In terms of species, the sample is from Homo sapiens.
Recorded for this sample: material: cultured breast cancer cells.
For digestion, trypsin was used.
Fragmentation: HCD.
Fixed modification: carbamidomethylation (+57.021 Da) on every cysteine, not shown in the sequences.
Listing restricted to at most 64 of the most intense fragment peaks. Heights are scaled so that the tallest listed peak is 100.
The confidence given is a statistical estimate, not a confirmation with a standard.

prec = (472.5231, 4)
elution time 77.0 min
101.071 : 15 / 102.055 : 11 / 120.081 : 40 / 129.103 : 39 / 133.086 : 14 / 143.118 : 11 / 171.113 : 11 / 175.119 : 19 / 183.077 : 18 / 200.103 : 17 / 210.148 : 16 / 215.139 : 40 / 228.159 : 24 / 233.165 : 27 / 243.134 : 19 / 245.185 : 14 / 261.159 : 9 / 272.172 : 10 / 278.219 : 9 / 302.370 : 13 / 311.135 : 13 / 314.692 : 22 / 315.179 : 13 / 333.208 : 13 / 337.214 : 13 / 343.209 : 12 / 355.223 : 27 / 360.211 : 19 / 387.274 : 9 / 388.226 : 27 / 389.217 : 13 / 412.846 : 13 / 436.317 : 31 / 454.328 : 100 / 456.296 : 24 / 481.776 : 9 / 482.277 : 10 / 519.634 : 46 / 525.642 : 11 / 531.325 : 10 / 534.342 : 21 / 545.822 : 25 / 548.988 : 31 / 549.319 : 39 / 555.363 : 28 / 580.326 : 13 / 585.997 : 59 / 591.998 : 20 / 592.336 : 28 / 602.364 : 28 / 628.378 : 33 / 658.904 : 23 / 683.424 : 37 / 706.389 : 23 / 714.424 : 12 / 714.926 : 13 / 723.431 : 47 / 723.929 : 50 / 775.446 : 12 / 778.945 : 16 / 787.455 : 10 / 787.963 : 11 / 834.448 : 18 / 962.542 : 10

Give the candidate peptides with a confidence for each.
IEAQELLKKQGDFLVR
ID confidence: 99%

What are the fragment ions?
175.119: y1+; 387.274: y3+; 534.342: y4+; 706.389: y6+; 834.448: y7+; 962.542: y8+; 481.776: y8++; 545.822: y9++; 602.364: y10++; 658.904: y11++; 723.431: y12++; 787.455: y13++; 548.988: y14+++; 591.998: y15+++; 243.134: b2+; 714.424: y12-H2O++; 714.926: y12-NH3++; 778.945: y13-NH3++; 215.139: a2+; 101.071: Imm-Q; 102.055: Imm-E; 120.081: Imm-F; 482.277: y8++ isotope; 549.319: y14+++ isotope; 592.336: y15+++ isotope; 723.929: y12++ isotope; 787.963: y13++ isotope

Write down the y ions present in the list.
y1, y3, y4, y6, y7, y8, y9, y10, y11, y12, y13, y14 and y15.

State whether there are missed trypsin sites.
The sequence shows 2: after K8 and K9.

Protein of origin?
Tyrosine-protein kinase Fer (FER, P16591), residues 468 to 483.

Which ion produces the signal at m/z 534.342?
The peak at m/z 534.342 is the ion y4+, which here means the last 4 residues (FLVR), charge 1+.